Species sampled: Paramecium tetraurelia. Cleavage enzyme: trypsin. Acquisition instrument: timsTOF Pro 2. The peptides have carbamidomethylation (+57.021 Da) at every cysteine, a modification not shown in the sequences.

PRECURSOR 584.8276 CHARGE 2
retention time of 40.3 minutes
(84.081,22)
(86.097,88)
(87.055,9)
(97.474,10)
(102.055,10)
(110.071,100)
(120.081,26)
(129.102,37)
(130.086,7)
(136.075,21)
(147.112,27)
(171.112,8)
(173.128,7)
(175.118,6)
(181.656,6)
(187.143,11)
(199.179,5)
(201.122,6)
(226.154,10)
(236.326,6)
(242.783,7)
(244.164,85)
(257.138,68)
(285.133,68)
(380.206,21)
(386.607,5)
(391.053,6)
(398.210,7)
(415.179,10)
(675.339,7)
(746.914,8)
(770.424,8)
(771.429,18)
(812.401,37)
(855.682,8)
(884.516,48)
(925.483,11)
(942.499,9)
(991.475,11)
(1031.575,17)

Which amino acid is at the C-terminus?
Residue: lysine (K).

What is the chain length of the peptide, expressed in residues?
Length: 10 residues.

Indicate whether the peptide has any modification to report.
None to report.

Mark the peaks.
147.112 -> y1 +K, 244.164 -> y2 +P, 771.429 -> y7, 884.516 -> y8 +L, 1031.575 -> y9 +F, 285.133 -> b2 +HF, 812.401 -> b7, 925.483 -> b8 +L, 129.102 -> y1-H2O, 130.086 -> y1-NH3, 226.154 -> y2-H2O, 380.206 -> b3-H2O, 257.138 -> a2, 84.081 -> imm(K-NH3), 86.097 -> imm(L/I), 87.055 -> imm(N), 110.071 -> imm(H), 120.081 -> imm(F)

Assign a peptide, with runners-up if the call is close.
HFLNSVNLPK
Confidence: firm, 99%
Also possible: -

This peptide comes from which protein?
Uncharacterized protein (GSPATT00001876001, A0D718), residues 471 to 480.